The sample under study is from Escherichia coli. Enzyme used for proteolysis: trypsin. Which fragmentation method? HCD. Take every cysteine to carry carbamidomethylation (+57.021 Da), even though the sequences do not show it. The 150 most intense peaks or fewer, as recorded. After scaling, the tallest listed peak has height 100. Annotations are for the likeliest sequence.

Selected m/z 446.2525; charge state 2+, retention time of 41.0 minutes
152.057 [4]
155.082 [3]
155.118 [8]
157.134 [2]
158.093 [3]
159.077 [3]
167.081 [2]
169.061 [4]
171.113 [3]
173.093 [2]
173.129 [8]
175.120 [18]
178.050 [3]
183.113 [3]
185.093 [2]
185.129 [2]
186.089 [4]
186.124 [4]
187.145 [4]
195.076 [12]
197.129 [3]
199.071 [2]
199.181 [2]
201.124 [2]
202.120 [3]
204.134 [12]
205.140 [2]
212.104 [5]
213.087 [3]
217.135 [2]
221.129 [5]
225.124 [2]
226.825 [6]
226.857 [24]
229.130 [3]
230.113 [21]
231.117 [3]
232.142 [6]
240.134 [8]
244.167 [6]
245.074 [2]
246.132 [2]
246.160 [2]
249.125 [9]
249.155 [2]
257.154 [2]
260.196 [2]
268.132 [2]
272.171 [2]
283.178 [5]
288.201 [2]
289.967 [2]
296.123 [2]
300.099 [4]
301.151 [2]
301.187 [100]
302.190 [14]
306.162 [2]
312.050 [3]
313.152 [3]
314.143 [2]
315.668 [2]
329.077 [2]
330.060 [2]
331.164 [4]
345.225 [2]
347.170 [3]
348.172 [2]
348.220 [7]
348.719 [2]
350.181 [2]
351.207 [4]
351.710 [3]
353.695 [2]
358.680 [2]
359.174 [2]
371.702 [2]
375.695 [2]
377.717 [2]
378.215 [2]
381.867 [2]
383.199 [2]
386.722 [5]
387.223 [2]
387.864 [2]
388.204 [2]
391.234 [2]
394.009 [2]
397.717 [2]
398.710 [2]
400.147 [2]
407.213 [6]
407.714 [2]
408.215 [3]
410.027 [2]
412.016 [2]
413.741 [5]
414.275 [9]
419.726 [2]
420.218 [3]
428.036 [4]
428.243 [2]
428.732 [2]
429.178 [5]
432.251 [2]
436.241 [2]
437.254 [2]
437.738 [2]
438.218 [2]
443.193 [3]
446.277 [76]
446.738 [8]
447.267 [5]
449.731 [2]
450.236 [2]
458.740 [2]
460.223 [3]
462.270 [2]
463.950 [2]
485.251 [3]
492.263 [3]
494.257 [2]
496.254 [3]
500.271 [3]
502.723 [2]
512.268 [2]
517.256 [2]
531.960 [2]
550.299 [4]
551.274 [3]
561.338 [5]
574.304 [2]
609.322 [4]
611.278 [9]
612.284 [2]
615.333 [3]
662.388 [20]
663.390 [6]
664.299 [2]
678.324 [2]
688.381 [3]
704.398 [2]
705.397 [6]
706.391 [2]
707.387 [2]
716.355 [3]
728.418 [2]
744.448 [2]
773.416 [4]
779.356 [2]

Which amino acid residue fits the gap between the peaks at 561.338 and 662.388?
The separation is 101.050, consistent with threonine (T) at residue mass 101.048.

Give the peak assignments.
204.134: y2; 301.187: y3; 414.275: y4; 561.338: y5; 662.388: y6; 230.113: b2; 331.164: b3; 186.124: y2-H2O; 283.178: y3-H2O; 773.416: y7-NH3; 386.722: y7-H2O++; 212.104: b2-H2O; 213.087: b2-NH3; 313.152: b3-H2O; 460.223: b4-H2O; 202.120: a2; 437.738: precursor-NH3++; 205.140: y2 isotope; 231.117: b2 isotope; 302.190: y3 isotope; 387.223: y7-H2O++ isotope; 663.390: y6 isotope

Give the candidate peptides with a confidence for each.
TQTFIPGK [99%]

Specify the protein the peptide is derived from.
Ribosomal protein S12 methylthiotransferase accessory factor YcaO (ycaO, P75838), residues 2 to 9.

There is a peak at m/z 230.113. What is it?
The ion b2 gives the peak at m/z 230.113; it corresponds to the first 2 residues (TQ), charge 1+.

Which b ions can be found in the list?
b2 and b3.

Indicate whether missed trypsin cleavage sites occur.
The peptide contains none.